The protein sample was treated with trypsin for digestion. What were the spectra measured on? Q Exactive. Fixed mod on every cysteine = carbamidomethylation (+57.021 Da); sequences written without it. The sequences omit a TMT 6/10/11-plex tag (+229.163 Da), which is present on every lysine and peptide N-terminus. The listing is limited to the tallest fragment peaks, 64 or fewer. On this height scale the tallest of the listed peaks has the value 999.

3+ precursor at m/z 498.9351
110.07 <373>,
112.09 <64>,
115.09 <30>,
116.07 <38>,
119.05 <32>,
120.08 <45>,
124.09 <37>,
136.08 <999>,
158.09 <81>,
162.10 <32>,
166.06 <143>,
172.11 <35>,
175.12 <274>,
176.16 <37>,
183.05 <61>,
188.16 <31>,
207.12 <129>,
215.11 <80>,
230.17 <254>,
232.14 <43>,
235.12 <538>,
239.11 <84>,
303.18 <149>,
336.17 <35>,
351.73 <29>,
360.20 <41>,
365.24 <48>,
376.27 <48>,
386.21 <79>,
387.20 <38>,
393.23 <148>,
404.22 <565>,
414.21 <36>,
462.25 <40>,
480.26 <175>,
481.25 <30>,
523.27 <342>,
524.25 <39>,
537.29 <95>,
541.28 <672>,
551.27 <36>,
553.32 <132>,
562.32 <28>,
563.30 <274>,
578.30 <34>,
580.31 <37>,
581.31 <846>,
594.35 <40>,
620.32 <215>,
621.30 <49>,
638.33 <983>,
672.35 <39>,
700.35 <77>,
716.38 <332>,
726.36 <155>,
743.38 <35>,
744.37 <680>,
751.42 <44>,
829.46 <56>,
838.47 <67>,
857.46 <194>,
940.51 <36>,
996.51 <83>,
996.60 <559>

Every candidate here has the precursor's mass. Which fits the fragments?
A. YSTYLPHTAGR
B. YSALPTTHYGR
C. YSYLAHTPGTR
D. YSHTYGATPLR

Choice A, YSTYLPHTAGR. Counting the matched b and y ions gives 12 for A, 4 for B, 3 for C and 3 for D.

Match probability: 99%
Assigned peaks: 110.07 [imm H] | 112.09 [imm R-17] | 136.08 [imm Y] | 158.09 [y1-17] | 175.12 [y1] | 207.12 [int. PH-28] | 215.11 [y2-17] | 230.17 [whole tag] | 232.14 [y2] | 235.12 [int. PH] | 239.11 [int. HT] | 303.18 [y3] | 336.17 [int. PHT] | 365.24 [a1] | 386.21 [y4-18] | 387.20 [y4-17] | 393.23 [b1] | 404.22 [y4] | 462.25 [b2-18] | 480.26 [b2] | 523.27 [y5-18] | 524.25 [y5-17] | 537.29 [b7-18^2] | 541.28 [y5] | 553.32 [a3] | 563.30 [b3-18] | 581.31 [b3] | 620.32 [y6-18] | 621.30 [y6-17] | 638.33 [y6] | 716.38 [a4] | 726.36 [b4-18] | 744.37 [b4] | 751.42 [y7] | 829.46 [a5] | 857.46 [b5]